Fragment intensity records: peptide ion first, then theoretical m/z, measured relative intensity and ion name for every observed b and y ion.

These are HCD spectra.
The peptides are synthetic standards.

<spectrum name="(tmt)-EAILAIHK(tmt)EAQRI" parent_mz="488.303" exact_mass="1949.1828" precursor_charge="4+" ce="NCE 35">
<mz>132.10 359.21 370.89 408.59 416.26 430.25 432.26 445.62 469.96 487.30 488.64 489.30 512.32 543.33 555.83 612.37 616.34 647.89 656.42 704.44 727.46 796.50 840.54</mz>
<intensity>30 80 370 60 20 420 80 50 30 529 60 150 20 699 999 300 130 430 430 130 470 10 110</intensity>
<ann>"y1+" "b1+" "y7+++" "y8+++" "y3+" "b2+" "y9+++" "b8+++" "y10+++" "y4+" "b9+++" "b7++" "b10+++" "b3+" "y7++" "y8++" "y5+" "y9++" "b4+" "y10++" "b5+" "y12++" "b6+"</ann>
</spectrum>

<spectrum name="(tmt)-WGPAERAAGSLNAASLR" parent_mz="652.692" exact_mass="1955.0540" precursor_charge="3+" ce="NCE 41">
<mz>175.12 288.20 375.24 416.25 446.27 463.76 473.27 499.27 517.31 534.79 563.30 593.84 606.82 631.35 641.36 663.36 720.38 742.40 744.44 755.90 770.40 770.91 791.42 831.47 834.94 888.49 891.48 959.53 1030.56</mz>
<intensity>999 60 110 260 140 190 440 30 180 40 70 200 280 250 390 290 629 260 130 270 180 280 140 110 70 360 140 230 300</intensity>
<ann>"y1+" "y2+" "y3+" "b1+" "y4+" "b6++" "b2+" "b7++" "y5+" "b8++" "b9++" "y12++" "b10++" "y6+" "b4+" "b11++" "b12++" "y15++" "y7+" "b13++" "b5+" "y16++" "b14++" "y8+" "b15++" "y9+" "b16++" "y10+" "y11+"</ann>
</spectrum>

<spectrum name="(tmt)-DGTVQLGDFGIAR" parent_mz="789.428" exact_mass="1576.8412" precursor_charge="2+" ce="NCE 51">
<mz>175.12 246.16 345.20 359.24 368.19 402.22 416.26 503.27 563.33 602.33 730.39 735.38 843.48 848.46 900.50 1015.53</mz>
<intensity>929 160 569 30 30 420 90 999 410 420 310 20 20 10 20 60</intensity>
<ann>"y1+" "y2+" "b1+" "y3+" "y7++" "b2+" "y4+" "b3+" "y5+" "b4+" "b5+" "y7+" "b6+" "y8+" "b7+" "b8+"</ann>
</spectrum>

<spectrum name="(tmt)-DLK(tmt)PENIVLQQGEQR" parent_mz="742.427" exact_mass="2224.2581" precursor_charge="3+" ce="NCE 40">
<mz>175.12 303.18 345.20 408.27 458.28 489.24 521.32 578.34 617.30 634.88 684.42 740.96 745.36 804.99 815.54 858.44 884.50 941.04 957.51 1070.60 1155.68 1184.64 1268.76 1410.73</mz>
<intensity>430 360 589 270 200 100 230 999 130 509 280 110 160 60 110 270 70 40 200 70 50 110 40 330</intensity>
<ann>"y1+" "y2+" "b1+" "b3++" "b2+" "y4+" "b5++" "b6++" "y5+" "b7++" "b8++" "b9++" "y6+" "b10++" "b3+" "y7+" "y13++" "y14++" "y8+" "y9+" "b6+" "y10+" "b7+" "y12+"</ann>
</spectrum>

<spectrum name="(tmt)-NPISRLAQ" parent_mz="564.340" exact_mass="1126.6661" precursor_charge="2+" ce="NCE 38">
<mz>147.08 218.11 344.21 399.25 441.27 455.79 491.31 554.35 574.33 641.38 687.41 784.47</mz>
<intensity>310 210 999 430 50 110 240 320 110 60 70 989</intensity>
<ann>"y1+" "y2+" "b1+" "b5++" "b2+" "b6++" "b7++" "b3+" "y5+" "b4+" "y6+" "y7+"</ann>
</spectrum>

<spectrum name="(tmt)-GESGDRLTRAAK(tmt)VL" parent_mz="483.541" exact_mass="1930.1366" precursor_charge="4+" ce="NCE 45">
<mz>132.10 231.17 287.19 401.22 416.23 419.62 443.81 448.58 472.75 476.97 494.33 503.27 505.98 523.28 550.87 560.29 588.43 659.47 672.37 675.31 730.50 1343.72</mz>
<intensity>170 300 450 110 999 300 40 30 100 40 490 300 270 150 440 260 210 120 500 539 130 30</intensity>
<ann>"y1+" "y2+" "b1+" "b9+++" "b2+" "y9+++" "y6++" "b11+++" "b7++" "y11+++" "y7++" "b3+" "y12+++" "b8++" "y8++" "b4+" "y3+" "y4+" "b11++" "b5+" "y5+" "b11+"</ann>
</spectrum>

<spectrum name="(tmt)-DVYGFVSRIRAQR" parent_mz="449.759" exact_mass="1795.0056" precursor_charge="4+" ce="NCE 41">
<mz>175.12 296.18 303.18 322.20 329.21 345.20 374.21 378.23 397.24 443.77 444.27 451.59 474.94 484.61 493.30 541.31 566.84 595.35 607.33 643.40 664.35 676.88 726.42 811.42</mz>
<intensity>420 10 30 30 30 999 100 40 20 50 859 40 20 60 40 20 40 140 130 10 300 60 30 50</intensity>
<ann>"y1+" "y7+++" "y2+" "y5++" "y8+++" "b1+" "y3+" "y9+++" "y10+++" "y7++" "b2+" "y11+++" "b10+++" "y12+++" "y8++" "b12+++" "y9++" "y10++" "b3+" "y5+" "b4+" "y11++" "y12++" "b5+"</ann>
</spectrum>

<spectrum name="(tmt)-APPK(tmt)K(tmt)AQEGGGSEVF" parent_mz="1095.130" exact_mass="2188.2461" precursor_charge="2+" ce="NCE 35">
<mz>301.21 398.26 704.97 769.49 798.00 826.51 847.98 852.57 855.02 896.50 898.54 945.03 963.06 1012.59 1280.87 1337.69 1792.00 1889.05</mz>
<intensity>859 70 160 240 70 70 30 30 90 90 110 999 519 200 20 30 30 90</intensity>
<ann>"b1+" "b2+" "b7++" "b8++" "b9++" "b10++" "y12++" "b4+" "b11++" "y13++" "b12++" "y14++" "b13++" "b14++" "b6+" "y11+" "y13+" "y14+"</ann>
</spectrum>

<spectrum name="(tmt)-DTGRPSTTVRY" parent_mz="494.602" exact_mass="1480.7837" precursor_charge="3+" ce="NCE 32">
<mz>182.08 330.19 338.18 345.20 378.71 412.22 422.23 437.25 446.24 472.75 490.27 503.27 518.78 523.28 538.30 569.30 572.81 639.35 726.38 823.43</mz>
<intensity>110 999 20 460 10 170 20 80 170 80 20 340 30 360 150 589 310 200 200 729</intensity>
<ann>"y1+" "b4++" "y2+" "b1+" "b5++" "y7++" "b6++" "y3+" "b2+" "b7++" "y8++" "b3+" "y9++" "b8++" "y4+" "y10++" "b9++" "y5+" "y6+" "y7+"</ann>
</spectrum>

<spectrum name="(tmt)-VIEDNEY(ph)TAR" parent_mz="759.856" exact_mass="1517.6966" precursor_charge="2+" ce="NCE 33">
<mz>175.12 246.16 329.24 347.20 442.32 571.37 590.23 686.39 719.28 800.44 833.32 929.48 948.35 1077.39 1172.51 1190.47 1273.56 1344.59</mz>
<intensity>559 130 999 80 390 270 240 729 40 140 629 260 170 140 100 330 40 120</intensity>
<ann>"y1+" "y2+" "b1+" "y3+" "b2+" "b3+" "y4+" "b4+" "y5+" "b5+" "y6+" "b6+" "y7+" "y8+" "b7+" "y9+" "b8+" "b9+"</ann>
</spectrum>